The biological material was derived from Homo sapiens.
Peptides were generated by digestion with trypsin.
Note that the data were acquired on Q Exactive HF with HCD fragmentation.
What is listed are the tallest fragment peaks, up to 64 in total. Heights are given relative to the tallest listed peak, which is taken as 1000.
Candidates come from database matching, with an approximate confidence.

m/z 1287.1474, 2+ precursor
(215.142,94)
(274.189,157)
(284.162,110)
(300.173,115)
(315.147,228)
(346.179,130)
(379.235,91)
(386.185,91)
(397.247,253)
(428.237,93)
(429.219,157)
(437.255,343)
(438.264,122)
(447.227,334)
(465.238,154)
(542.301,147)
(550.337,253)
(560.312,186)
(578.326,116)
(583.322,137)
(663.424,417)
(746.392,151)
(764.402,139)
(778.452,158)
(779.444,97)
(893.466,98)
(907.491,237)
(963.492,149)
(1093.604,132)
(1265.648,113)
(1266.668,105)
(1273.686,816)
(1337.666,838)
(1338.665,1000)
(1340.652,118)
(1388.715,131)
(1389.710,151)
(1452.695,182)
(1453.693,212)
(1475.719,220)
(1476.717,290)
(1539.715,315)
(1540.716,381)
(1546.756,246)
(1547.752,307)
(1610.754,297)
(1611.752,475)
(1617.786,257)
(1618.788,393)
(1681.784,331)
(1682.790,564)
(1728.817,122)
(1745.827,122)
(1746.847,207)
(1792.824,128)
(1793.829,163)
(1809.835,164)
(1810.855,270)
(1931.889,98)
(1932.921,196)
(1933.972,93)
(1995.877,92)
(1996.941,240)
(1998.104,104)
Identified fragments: 1338.665 -> y11 M+1, 1337.666 -> y11, 1273.686 -> y11-CH4SO, 1682.790 -> y15 M+1, 1611.752 -> y14 M+1, 663.424 -> y5, 1540.716 -> y13 M+1, 437.255 -> y3, 447.227 -> b4-H2O, 1681.784 -> y15, 1539.715 -> y13, 1610.754 -> y14, 550.337 -> y4, 907.491 -> y7, 1453.693 -> y12 M+1, 560.312 -> b5-H2O, 1452.695 -> y12, 1809.835 -> y16, 1793.829 -> y16-NH3 M+1, 778.452 -> y6, 274.189 -> y2, 465.238 -> b4, 1389.710 -> y12-CH4SO M+1, 746.392 -> b6-H2O, 963.492 -> b8, 764.402 -> b6, 1093.604 -> y9, 1388.715 -> y12-CH4SO, 346.179 -> b3-H2O, 1792.824 -> y16-NH3, 578.326 -> b5, 386.185 -> int. WQA
Candidates:
  YSLTLWQAASDPM(+15.99)SVEDLLYVR: almost certain
Elemental formula: C116H177N27O37S
Precursor mass error: +11.0 ppm
Explained intensity: 64%
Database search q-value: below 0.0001
Taxon: Homo sapiens
Observed mass: 2572.280 Da
Residues whose order the peaks leave open: Y1-T4, P12-M13, S14-V15, V21-R22